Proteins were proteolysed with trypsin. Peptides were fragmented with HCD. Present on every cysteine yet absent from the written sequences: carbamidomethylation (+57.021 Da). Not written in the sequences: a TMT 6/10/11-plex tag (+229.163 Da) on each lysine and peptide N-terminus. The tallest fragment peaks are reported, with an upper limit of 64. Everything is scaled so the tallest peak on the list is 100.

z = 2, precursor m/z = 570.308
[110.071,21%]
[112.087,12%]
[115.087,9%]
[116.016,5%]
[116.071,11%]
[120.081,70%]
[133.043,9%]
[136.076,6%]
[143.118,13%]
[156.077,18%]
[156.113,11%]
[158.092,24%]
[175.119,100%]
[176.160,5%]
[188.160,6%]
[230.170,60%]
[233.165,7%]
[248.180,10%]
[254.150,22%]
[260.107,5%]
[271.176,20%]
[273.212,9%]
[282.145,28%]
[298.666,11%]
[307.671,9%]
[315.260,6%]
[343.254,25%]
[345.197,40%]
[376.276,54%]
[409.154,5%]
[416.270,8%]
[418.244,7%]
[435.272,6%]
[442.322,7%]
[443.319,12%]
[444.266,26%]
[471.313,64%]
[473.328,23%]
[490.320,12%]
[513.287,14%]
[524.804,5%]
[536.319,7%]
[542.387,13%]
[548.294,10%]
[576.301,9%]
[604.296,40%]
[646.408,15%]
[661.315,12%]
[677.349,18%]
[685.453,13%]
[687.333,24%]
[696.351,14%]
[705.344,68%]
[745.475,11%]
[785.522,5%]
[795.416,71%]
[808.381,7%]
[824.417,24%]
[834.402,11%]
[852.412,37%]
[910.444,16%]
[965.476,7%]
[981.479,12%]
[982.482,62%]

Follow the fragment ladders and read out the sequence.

The uncharged mass of the precursor at m/z 570.308 (2+) is 1138.601 Da.

y series, C-terminal residue first, counted from water plus a proton (19.018):
y1 175.119: +156.101 = R
y3 435.272: +260.153 = a gap, perhaps F + L/I
y4 536.319: +101.047 = T
y5 696.351: +160.032 = C(+57.02)
y6 795.416: +99.065 = V
Taking the last y ion from MH+ leaves 344.19 = D with the terminal +229.16

b ladder, read from the N-terminal end, beginning with a proton (1.007):
b1 345.197: +344.190 = D with the terminal +229.16
b2 444.266: +99.069 = V
b3 604.296: +160.030 = C(+57.02)
b4 705.344: +101.048 = T
b5 852.412: +147.068 = F
Remainder from the last b ion to MH+ minus water: 269.19 = a gap, perhaps L/I + R

Given the precursor mass, the b ion at 852.412 and the y ion at 175.119 break bonds that are 113.08 apart: L/I

The matched sequence, DVCTFLR, has a theoretical mass of 1138.601 Da. The ladders do not distinguish L from I.

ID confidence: 0.99
Identified fragments:
175.119: y1
795.416: y6
120.081: immonium F
705.344: b4
230.170: intact tag
604.296: b3
345.197: b1
852.412: b5
444.266: b2
687.333: b4-H2O
824.417: a5
158.092: y1-NH3
271.176: y2-NH3
677.349: a4
696.351: y5
112.087: immonium R-NH3
834.402: b5-H2O
133.043: immonium C(cam)
576.301: a3
416.270: a2
418.244: y3-NH3
536.319: y4
435.272: y3
409.154: internal-CTF
260.107: internal-VC